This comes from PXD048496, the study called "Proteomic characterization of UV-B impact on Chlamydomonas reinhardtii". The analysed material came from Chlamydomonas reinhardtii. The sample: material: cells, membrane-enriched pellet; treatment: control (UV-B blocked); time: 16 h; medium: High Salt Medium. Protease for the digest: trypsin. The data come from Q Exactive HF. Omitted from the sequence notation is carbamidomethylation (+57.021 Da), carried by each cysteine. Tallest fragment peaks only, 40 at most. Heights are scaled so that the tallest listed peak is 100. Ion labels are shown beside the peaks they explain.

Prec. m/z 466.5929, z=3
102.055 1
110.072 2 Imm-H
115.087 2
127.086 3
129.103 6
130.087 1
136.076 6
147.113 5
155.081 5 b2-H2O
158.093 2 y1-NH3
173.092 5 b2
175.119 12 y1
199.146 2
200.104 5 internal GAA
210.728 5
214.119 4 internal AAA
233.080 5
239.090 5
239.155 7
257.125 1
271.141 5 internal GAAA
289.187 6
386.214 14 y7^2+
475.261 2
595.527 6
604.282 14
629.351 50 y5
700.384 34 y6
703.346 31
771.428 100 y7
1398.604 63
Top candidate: ATGAAAALAAGIFHR
Confidence: high, 90%
Mods: none; Molecular formula: C62H100N20O17; Calculated mass: 1396.7575 Da; Explained intensity: 58%; Species: Chlamydomonas reinhardtii; Measured neutral mass: 1396.757 Da